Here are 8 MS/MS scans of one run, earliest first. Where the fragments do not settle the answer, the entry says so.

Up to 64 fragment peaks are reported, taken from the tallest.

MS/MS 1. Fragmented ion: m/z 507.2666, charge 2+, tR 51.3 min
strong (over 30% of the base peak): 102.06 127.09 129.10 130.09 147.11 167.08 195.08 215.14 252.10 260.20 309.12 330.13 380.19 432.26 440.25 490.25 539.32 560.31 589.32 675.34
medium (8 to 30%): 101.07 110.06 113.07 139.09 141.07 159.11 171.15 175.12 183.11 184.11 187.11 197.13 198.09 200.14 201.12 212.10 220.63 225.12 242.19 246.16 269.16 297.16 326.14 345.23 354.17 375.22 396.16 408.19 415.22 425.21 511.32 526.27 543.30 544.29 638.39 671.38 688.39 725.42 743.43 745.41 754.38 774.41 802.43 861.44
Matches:
1. (+26)-QGGGVVDDIK (prob. 0.55)
2. other (prob. 0.45)
Identified fragments: imm(Q) 101.07; a1 127.09; y1-H2O 129.10; y1-NH3 130.09; y1 147.11; a2 184.11; b2-NH3 195.08; b2 212.10; y2-H2O 242.19; b3-NH3 252.10; y2 260.20; b4-NH3 309.12; b4 326.14; int. VDD 330.13; y3 375.22; b5-NH3 408.19; b5 425.21; y4 490.25; y5 589.32; y6 688.39; y7 745.41; y8 802.43

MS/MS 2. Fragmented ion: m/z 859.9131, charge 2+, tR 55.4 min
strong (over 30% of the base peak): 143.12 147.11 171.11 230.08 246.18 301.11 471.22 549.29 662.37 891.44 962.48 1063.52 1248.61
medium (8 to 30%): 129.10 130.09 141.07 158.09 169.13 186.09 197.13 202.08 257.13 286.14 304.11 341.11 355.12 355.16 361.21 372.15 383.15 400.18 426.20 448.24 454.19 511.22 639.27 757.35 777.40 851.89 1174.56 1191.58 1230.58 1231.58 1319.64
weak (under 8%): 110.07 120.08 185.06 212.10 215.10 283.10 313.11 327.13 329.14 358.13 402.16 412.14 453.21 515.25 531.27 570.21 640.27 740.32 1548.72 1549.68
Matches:
1. AVDNAGQTANN(deam)ITSDVK (prob. 0.95)
Identified fragments: y1-H2O 129.10; y1-NH3 130.09; a2 143.12; y1 147.11; int. NA-CO 158.09; b2 171.11; int. NA 186.09; int. DN-CO 202.08; int. VD 215.10; int. DN 230.08; y2 246.18; int. AGQ 257.13; b3 286.14; int. DNA 301.11; int. TSD 304.11; int. VDN 329.14; y3 361.21; b4-NH3 383.15; b4 400.18; int. TANN(deam) 402.16; y4 448.24; b5-H2O 453.21; b5-NH3 454.19; b5 471.22; b6-NH3 511.22; y5-H2O 531.27; y5 549.29; b7-NH3 639.27; y6 662.37; b8-NH3 740.32; b8 757.35; y7 777.40; y8 891.44; y9 962.48; y10 1063.52; y11-NH3 1174.56; y11 1191.58; y12-H2O 1230.58; y12-NH3 1231.58; y12 1248.61; y13 1319.64; y15 1548.72

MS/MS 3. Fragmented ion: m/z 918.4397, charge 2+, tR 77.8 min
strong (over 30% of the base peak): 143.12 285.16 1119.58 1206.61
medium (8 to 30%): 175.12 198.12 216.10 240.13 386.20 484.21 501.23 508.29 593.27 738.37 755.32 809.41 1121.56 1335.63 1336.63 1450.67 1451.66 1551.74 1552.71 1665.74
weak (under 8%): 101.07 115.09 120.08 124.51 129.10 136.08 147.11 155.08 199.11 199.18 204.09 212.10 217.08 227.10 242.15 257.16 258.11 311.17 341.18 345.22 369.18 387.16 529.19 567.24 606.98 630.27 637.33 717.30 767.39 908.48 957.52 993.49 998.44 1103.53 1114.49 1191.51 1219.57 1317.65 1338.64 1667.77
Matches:
1. (cam)-LNTDESPNVATEYGIR (prob. 0.70)
2. other (prob. 0.30)
Identified fragments: imm(Y) 136.08; a1 143.12; y1 175.12; int. PN 212.10; int. NT 216.10; int. TD 217.08; a2 257.16; b2 285.16; int. PNV 311.17; y3 345.22; b3-NH3 369.18; b3 386.20; b4-NH3 484.21; b4 501.23; y4 508.29; b5 630.27; y5 637.33; b6 717.30; y6 738.37; y7 809.41; y8 908.48; y10 1119.58; y11 1206.61; y12-H2O 1317.65; y13 1450.67; y13 isotope 1451.66; y14 1551.74

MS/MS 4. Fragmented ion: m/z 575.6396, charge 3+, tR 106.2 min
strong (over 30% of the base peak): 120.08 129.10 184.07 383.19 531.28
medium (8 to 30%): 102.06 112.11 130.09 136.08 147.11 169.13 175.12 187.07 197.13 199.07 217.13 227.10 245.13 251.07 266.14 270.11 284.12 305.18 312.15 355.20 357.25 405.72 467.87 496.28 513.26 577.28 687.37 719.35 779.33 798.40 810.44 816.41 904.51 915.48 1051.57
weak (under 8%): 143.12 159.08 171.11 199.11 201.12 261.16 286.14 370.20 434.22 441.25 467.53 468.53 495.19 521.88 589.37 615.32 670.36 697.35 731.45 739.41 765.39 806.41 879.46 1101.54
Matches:
1. (+26)-IGDAIKDAVEGVPEGTK (prob. 0.80)
2. other (prob. 0.20)
Identified fragments: imm(E) 102.06; a1 112.11; y1-H2O 129.10; y1-NH3 130.09; int. AV-CO 143.12; y1 147.11; int. GT 159.08; a2 169.13; int. AV 171.11; int. DA 187.07; b2 197.13; int. PE-CO 199.11; int. PE 227.10; y5(2+) 266.14; int. PEG 284.12; int. DAV 286.14; y3 305.18; b3 312.15; a4 355.20; b7(2+) 370.20; b4 383.19; b8(2+) 405.72; y4 434.22; b5 496.28; y5-H2O 513.26; y5 531.28; y12(2+) 615.32; y7 687.37; y8-H2O 798.40; b8 810.44; y8 816.41; y9 915.48; y11 1101.54

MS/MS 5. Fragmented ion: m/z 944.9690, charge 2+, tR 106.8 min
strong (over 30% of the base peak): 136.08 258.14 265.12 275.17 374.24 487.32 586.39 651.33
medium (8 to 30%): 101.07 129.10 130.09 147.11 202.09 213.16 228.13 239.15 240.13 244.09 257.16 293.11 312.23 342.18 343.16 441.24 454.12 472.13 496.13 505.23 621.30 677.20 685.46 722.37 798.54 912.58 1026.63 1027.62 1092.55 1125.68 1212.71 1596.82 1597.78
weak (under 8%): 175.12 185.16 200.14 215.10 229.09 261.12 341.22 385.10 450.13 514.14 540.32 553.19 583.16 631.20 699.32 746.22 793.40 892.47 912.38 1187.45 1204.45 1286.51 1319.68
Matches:
1. YEDN(-nh3)GDSVNNLVVLVQK (prob. 0.70)
2. other (prob. 0.30)
Identified fragments: imm(Q) 101.07; y1-H2O 129.10; y1-NH3 130.09; imm(Y) 136.08; y1 147.11; int. LV-CO 185.16; int. NL-CO 200.14; int. LV 213.16; int. NL 228.13; int. NN 229.09; y2-H2O 257.16; y2-NH3 258.14; a2 265.12; y2 275.17; b2 293.11; int. LVV 312.23; int. LVQ 341.22; int. NNL 342.18; y3 374.24; int. DN(-nh3)GD 385.10; int. VNNL 441.24; y4 487.32; y5 586.39; b6 677.20; y6 685.46; b7-H2O 746.22; y7 798.54; y8 912.58; y9 1026.63; y10 1125.68; b11-NH3 1187.45; b11 1204.45; y11 1212.71; b12-NH3 1286.51; y15 1596.82

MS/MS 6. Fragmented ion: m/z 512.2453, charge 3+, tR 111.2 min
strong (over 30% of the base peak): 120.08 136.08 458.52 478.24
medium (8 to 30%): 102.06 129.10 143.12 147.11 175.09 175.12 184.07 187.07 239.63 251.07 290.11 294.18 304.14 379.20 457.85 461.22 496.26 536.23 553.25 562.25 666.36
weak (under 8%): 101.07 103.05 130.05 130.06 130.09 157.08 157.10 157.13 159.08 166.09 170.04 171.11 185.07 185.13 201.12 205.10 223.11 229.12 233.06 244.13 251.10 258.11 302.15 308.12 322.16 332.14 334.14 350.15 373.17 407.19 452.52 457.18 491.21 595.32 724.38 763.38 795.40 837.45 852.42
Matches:
1. YSGVEFGEAVW(ox)FK (prob. 0.90)
Identified fragments: imm(E) 102.06; imm(F) 120.08; y1-H2O 129.10; y1-NH3 130.09; imm(Y) 136.08; y1 147.11; a2 223.11; int. SGV 244.13; b2 251.10; int. GEA 258.11; b3-H2O 290.11; y2 294.18; b3 308.12; int. EFG 334.14; int. SGVE 373.17; a4 379.20; b4 407.19; y3-H2O 478.24; y3 496.26; b5 536.23; y4 595.32; y5 666.36; y6 795.40; y7 852.42

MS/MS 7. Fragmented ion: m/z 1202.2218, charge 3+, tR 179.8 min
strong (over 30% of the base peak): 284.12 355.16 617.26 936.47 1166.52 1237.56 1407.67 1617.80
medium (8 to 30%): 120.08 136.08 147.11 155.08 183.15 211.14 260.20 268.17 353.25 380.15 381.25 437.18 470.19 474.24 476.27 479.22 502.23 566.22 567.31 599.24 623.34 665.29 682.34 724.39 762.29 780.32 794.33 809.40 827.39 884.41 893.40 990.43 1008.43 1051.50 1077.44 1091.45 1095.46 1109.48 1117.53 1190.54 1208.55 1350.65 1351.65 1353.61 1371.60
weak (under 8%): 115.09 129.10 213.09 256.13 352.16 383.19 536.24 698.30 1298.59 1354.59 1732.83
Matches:
1. VN(-nh3)GGPAGEDLDSLYPGEAFDPLGLADDPDTFSELK (prob. 0.65)
2. other (prob. 0.35)
Identified fragments: imm(F) 120.08; y1-H2O 129.10; imm(Y) 136.08; y1 147.11; int. GP 155.08; int. PL-CO 183.15; int. PL 211.14; int. DP 213.09; y2 260.20; int. PLG 268.17; int. PGE 284.12; int. PAGE 355.16; int. PLGL 381.25; int. DPLG 383.19; int. PAGED 470.19; y4 476.27; b6 479.22; int. PGEAF 502.23; b7 536.24; int. PLGLAD 567.31; int. PGEAFD 617.26; y5 623.34; b8 665.29; y6 724.39; b9-H2O 762.29; b9 780.32; y15(2+) 809.40; b10 893.40; y8 936.47; b11 1008.43; y9 1051.50; b12-H2O 1077.44; b12 1095.46; y21(2+) 1117.53; y10 1166.52; b13-H2O 1190.54; b13 1208.55; y11 1237.56; y12 1350.65; y12 isotope 1351.65; b14-H2O 1353.61; b14-NH3 1354.59; b14 1371.60; y13 1407.67; y15 1617.80; y16 1732.83

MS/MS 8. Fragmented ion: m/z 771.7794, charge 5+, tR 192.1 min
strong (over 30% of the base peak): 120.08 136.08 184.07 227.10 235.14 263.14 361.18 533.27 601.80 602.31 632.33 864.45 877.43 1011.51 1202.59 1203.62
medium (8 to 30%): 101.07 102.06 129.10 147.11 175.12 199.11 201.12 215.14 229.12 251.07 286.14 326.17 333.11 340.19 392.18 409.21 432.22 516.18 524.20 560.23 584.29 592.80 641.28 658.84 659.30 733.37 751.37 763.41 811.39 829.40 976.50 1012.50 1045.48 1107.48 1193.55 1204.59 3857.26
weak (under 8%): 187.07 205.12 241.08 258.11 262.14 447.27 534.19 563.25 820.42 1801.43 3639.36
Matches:
1. ADGGSATVGITDFAQEELGDLVYVELPEVGSTVTAGER with an M+2 precursor (prob. 0.85)
2. other (prob. 0.15)
Identified fragments: imm(Q) 101.07; imm(E) 102.06; imm(F) 120.08; imm(Y) 136.08; y1 175.12; b2 187.07; int. PE-CO 199.11; int. TV 201.12; int. IT 215.14; int. PE 227.10; int. DL 229.12; int. VY-CO 235.14; int. QE 258.11; int. VY 263.14; int. LGD 286.14; int. PEV 326.17; int. ELP 340.19; y3 361.18; int. YVE 392.18; y4 432.22; y5 533.27; b7 560.23; y12-H2O(2+) 592.80; y12(2+) 601.80; y6 632.33; b8-H2O 641.28; b8 659.30; y7 733.37; y15-H2O(2+) 763.41; b10-H2O 811.39; y8 820.42; b10 829.40; y9 877.43; y10 976.50; b12 1045.48; y12 1202.59

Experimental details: The sample comes from Chlorella vulgaris. Pellets bead-homogenised in TRIS/NaCl/TCEP buffer with CHAPS rinse; acetone precipitation, TCEP reduction, iodoacetamide alkylation, trypsin digestion, C18 stage-tip desalting; nano-LC reversed-phase C18 245 min gradient on Q Exactive, DDA Top10 HCD, label-free. Recorded for this sample: material: whole cells; treatment: spark discharge; extract: pellet; time: directly processed. The digest was prepared with trypsin. Instrument = Q Exactive; fragmentation = HCD.